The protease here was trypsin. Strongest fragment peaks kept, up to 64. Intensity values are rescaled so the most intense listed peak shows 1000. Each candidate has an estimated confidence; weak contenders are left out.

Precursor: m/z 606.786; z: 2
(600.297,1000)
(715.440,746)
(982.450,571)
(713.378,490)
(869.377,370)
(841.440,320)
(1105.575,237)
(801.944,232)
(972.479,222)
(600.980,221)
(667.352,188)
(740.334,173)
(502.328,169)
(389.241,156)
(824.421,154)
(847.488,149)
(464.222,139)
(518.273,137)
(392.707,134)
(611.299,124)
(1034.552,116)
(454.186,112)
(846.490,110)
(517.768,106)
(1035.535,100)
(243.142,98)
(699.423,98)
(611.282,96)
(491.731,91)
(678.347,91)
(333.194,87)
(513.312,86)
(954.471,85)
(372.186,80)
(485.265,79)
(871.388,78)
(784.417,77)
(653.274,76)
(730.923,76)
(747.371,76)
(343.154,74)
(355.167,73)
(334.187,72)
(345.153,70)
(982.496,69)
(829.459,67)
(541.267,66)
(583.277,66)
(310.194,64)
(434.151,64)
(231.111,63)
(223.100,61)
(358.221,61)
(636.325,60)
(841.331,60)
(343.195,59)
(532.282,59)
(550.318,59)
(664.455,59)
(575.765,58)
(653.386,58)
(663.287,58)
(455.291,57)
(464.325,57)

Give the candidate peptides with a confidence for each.
MVIEEFMTGR, 0.99

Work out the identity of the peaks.
  231.111 b2
  333.194 y3
  464.222 y4
  491.731 y8^2
  541.267 y9^2
  611.299 y5
  740.334 y6
  869.377 y7
  982.450 y8

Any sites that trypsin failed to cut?
It has none.

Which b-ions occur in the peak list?
b2.

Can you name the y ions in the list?
y3, y4, y5, y6, y7, y8 and y9.